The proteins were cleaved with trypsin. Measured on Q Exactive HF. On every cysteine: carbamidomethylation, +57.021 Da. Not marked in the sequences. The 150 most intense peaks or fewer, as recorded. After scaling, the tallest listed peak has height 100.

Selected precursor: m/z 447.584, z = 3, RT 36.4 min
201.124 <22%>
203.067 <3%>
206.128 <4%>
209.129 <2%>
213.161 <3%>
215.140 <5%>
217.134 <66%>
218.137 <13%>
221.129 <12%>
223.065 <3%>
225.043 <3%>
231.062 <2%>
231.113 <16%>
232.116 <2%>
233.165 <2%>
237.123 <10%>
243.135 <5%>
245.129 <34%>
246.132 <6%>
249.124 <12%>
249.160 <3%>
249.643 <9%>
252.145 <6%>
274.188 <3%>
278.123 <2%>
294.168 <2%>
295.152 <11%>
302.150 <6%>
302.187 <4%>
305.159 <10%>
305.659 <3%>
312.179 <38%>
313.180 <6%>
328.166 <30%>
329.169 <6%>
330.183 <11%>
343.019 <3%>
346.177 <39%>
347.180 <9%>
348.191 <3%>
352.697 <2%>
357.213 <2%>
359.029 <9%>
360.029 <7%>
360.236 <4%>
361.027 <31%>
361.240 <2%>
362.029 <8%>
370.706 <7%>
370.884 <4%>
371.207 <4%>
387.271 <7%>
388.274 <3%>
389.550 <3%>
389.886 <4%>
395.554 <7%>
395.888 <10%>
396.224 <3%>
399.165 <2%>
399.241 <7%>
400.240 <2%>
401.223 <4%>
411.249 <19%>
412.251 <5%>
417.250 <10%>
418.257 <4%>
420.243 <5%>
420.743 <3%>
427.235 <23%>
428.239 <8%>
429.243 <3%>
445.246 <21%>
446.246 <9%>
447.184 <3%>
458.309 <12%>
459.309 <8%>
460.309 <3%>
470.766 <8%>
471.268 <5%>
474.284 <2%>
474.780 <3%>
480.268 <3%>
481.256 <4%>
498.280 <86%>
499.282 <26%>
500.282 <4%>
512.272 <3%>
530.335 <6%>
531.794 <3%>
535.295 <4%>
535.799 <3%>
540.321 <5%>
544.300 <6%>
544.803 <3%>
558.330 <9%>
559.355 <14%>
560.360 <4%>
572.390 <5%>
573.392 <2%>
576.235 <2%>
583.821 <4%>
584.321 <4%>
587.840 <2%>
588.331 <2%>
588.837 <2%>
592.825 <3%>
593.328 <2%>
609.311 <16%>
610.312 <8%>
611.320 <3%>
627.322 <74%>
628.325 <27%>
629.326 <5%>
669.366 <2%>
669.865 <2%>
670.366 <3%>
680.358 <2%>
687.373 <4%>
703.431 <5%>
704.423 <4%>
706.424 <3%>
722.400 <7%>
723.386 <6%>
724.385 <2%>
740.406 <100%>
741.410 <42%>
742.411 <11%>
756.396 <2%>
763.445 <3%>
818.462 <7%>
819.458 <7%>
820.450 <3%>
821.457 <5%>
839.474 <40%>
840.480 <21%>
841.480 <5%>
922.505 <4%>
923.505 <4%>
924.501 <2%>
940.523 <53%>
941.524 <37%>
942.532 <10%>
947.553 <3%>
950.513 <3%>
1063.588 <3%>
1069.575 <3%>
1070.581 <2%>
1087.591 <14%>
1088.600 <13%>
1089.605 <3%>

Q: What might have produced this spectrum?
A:
* GVPFTVLESVHR 0.99

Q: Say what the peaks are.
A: y(2)+ 312.179, y(3)+ 411.249, y(3)++ 206.128, y(4)+ 498.280, y(4)++ 249.643, y(5)+ 627.322, y(6)+ 740.406, y(6)++ 370.706, y(7)+ 839.474, y(7)++ 420.243, y(8)+ 940.523, y(8)++ 470.766, y(9)+ 1087.591, y(9)++ 544.300, y(10)++ 592.825, y(10)+++ 395.554, b(4)+ 401.223, b(11)++ 583.821, y(2)-H2O+ 294.168, y(2)-NH3+ 295.152, y(4)-H2O+ 480.268, y(4)-NH3+ 481.256, y(5)-H2O+ 609.311, y(5)-H2O++ 305.159, y(6)-H2O+ 722.400, y(6)-NH3+ 723.386, y(7)-H2O+ 821.457, y(8)-H2O+ 922.505, y(9)-H2O+ 1069.575, y(9)-H2O++ 535.295, TV internal 201.124, VL internal 213.161, LE-CO internal 215.140, PF-CO internal 217.134, FT-CO internal 221.129, FT-H2O internal 231.113, LE internal 243.135, PF internal 245.129, FT internal 249.124, PFT-H2O internal 328.166, FTV-H2O internal 330.183, PFT internal 346.177, FTV internal 348.191, VPFT internal 445.246, PFTVL internal 558.330, PFTVLE internal 687.373, PF-CO internal isotope 218.137, FT-H2O internal isotope 232.116, PF internal isotope 246.132, y(5)-H2O++ isotope 305.659, y(2)+ isotope 313.180, PFT-H2O internal isotope 329.169, PFT internal isotope 347.180, y(6)++ isotope 371.207, y(10)+++ isotope 395.888, y(10)+++ 2nd isotope 396.224, y(3)+ isotope 412.251, y(7)++ isotope 420.743, VPFT internal isotope 446.246, y(8)++ isotope 471.268, y(4)+ isotope 499.282, y(4)+ 2nd isotope 500.282, y(9)-H2O++ isotope 535.799, y(9)++ isotope 544.803, b(11)++ isotope 584.321, y(10)++ isotope 593.328, y(5)-H2O+ isotope 610.312, y(5)-H2O+ 2nd isotope 611.320, y(5)+ isotope 628.325, y(5)+ 2nd isotope 629.326, y(6)-NH3+ isotope 724.385, y(6)+ isotope 741.410, y(6)+ 2nd isotope 742.411, y(7)+ isotope 840.480, y(7)+ 2nd isotope 841.480, y(8)-H2O+ isotope 923.505, y(8)-H2O+ 2nd isotope 924.501, y(8)+ isotope 941.524, y(8)+ 2nd isotope 942.532, y(9)-H2O+ isotope 1070.581, y(9)+ isotope 1088.600, y(9)+ 2nd isotope 1089.605
Likely interfering peptide: EGFTALVR [z=2] - y(2)+ 274.188, y(3)+ 387.271, y(4)+ 458.309, y(5)+ 559.355, y(6)+ 706.424, y(7)+ 763.445